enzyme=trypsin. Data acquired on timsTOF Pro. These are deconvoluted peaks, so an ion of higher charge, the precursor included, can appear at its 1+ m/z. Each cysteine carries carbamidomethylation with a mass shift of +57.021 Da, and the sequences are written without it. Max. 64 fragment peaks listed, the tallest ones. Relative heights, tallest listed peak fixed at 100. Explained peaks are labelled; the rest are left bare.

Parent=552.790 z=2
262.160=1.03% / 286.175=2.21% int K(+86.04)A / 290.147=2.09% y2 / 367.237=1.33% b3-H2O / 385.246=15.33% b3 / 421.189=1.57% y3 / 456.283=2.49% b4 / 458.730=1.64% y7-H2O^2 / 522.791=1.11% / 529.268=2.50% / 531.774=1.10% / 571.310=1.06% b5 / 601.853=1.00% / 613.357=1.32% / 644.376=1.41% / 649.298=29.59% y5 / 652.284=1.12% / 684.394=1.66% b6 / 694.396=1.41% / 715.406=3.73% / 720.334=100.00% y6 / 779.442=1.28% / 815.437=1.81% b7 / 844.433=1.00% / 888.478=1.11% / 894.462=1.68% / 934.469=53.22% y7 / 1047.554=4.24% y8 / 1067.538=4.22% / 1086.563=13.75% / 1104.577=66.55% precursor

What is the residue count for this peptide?
Peptide length = 9 residues.

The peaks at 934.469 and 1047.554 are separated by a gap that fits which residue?
With a residue mass of 113.084, leucine or isoleucine (L/I) matches the gap of 113.085.

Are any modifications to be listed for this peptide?
Yes, the peptide bears hydroxyisobutyrylation on K3.

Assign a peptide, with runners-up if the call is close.
GLK(+86.04)ADLMDR - highly likely, 90%

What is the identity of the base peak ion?
Ion y6 is the peak at m/z 720.334: the last 6 residues (ADLMDR), charge 1+.

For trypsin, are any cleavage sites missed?
There are none.

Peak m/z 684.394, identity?
The peak at m/z 684.394 is the ion b6, which here means the first 6 residues (GLKADL), charge 1+.

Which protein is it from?
Heterogeneous nuclear ribonucleoprotein U (Hnrnpu, Q8VEK3), residues 29 to 37.